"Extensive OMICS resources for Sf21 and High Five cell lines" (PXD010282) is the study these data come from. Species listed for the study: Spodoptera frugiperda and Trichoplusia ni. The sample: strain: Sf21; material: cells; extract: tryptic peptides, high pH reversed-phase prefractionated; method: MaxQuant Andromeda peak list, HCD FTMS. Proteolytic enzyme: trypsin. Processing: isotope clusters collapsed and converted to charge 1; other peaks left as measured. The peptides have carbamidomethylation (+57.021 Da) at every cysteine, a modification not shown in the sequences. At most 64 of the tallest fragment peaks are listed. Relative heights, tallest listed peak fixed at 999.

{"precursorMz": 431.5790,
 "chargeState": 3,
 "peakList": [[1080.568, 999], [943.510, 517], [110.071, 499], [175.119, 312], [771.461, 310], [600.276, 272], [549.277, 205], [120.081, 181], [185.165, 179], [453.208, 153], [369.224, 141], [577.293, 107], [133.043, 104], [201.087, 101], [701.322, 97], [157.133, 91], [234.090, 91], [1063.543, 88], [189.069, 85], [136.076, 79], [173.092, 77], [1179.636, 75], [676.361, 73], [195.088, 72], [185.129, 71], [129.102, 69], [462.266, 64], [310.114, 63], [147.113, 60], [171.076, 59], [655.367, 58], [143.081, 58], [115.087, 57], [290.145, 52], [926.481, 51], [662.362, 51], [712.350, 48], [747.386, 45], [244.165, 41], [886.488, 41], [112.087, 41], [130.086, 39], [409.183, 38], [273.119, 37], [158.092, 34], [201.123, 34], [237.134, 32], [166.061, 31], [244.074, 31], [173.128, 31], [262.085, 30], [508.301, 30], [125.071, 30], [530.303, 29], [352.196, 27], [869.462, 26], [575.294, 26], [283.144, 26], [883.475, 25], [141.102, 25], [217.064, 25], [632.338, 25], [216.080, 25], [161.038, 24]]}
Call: LVHGDVFRPPR - firm, 99%
Theoretical neutral mass: 1291.7149 Da
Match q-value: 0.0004
Neutral mass: 1291.715 Da
Order not shown by the fragments: V6-R8
Identified fragments: y1 at 175.119, y3 at 369.224, y6 at 771.461, y7 at 886.488, y8 at 943.510, y9 at 1080.568, y10 at 1179.636, y1-NH3 at 158.092, y3-NH3 at 352.196, y4-NH3 at 508.301, y5-NH3 at 655.367, y7-NH3 at 869.462, y8-NH3 at 926.481, y9-NH3 at 1063.543, a2 at 185.165, internal HG at 195.088, internal VH at 237.134, internal HGD at 310.114, internal VHGD at 409.183, immonium H at 110.071, immonium R-NH3 at 112.087, immonium F at 120.081